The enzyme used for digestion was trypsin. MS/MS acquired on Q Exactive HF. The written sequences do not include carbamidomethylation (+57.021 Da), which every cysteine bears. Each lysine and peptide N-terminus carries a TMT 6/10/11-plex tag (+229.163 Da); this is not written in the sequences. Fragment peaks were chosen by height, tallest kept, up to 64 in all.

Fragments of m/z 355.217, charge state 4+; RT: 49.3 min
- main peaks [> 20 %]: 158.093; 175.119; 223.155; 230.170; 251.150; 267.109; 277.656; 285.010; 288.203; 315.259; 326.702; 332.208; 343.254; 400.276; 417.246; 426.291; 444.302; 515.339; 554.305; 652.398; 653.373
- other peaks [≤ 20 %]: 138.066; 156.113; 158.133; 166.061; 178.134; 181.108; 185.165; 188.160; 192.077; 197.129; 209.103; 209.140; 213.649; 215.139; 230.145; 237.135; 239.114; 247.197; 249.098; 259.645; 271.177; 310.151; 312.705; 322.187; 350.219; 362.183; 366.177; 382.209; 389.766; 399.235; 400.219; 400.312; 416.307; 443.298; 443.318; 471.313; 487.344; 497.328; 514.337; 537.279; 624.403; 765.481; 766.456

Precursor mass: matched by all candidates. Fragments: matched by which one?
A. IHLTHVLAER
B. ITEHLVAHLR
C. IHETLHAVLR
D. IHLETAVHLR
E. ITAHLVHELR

Candidate E: ITAHLVHELR. Matched fragment ions of the b and y series: 2 for A, 4 for B, 3 for C, 3 for D and 13 for E.

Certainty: confident
Marked peaks: 175.119 (y1), 288.203 (y2), 417.246 (y3), 554.305 (y4), 277.656 (y4^2), 653.373 (y5), 766.456 (y6), 343.254 (b1), 444.302 (b2), 515.339 (b3), 652.398 (b4), 326.702 (b4^2), 765.481 (b5), 158.093 (y1-NH3), 271.177 (y2-NH3), 399.235 (y3-H2O), 400.219 (y3-NH3), 537.279 (y4-NH3), 426.291 (b2-H2O), 497.328 (b3-H2O), 315.259 (a1), 416.307 (a2), 487.344 (a3), 624.403 (a4), 181.108 (internal AH-CO), 209.103 (internal AH), 209.140 (internal VH-CO), 223.155 (internal HL-CO), 237.135 (internal VH), 239.114 (internal HE-CO), 249.098 (internal HE-H2O), 251.150 (internal HL), 267.109 (internal HE), 310.151 (internal TAH), 322.187 (internal AHL), 350.219 (internal HLV), 366.177 (internal VHE), 230.170 (intact tag)